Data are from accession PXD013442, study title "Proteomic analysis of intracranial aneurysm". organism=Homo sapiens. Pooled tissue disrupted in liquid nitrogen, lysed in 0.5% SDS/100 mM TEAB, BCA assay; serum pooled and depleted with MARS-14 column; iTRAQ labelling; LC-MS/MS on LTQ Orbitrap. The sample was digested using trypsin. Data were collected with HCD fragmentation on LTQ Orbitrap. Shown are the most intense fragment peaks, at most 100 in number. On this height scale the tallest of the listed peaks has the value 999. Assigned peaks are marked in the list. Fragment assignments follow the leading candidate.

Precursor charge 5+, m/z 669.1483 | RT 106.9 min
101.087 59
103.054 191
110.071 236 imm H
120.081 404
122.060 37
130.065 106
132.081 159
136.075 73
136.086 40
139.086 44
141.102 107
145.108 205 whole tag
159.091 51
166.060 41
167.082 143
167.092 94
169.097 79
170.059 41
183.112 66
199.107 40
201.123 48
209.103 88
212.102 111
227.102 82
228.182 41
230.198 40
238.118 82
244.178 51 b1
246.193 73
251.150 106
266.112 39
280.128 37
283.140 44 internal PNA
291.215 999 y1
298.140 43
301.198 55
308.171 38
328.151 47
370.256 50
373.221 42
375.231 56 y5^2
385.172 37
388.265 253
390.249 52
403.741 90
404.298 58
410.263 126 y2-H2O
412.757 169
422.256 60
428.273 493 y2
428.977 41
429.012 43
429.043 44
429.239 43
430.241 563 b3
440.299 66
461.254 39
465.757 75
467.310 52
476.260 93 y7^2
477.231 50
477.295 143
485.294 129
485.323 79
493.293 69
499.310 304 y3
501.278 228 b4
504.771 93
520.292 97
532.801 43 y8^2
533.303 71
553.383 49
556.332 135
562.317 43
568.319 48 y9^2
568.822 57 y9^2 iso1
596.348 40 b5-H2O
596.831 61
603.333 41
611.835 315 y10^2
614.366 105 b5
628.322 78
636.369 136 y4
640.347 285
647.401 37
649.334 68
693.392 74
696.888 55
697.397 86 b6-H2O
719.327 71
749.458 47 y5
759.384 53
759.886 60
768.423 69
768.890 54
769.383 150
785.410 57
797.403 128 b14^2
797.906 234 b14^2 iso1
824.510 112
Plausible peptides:
* (+144.10)-VADALTNAVAH(+57.02)VDDMPNALSALSDLHAHK(+144.10): 55%
* (+144.10)-VADALTNAVAHVDDMPNALSALSD(+57.02)LHAHK(+144.10): 5%
Same sequence; the site is what is uncertain.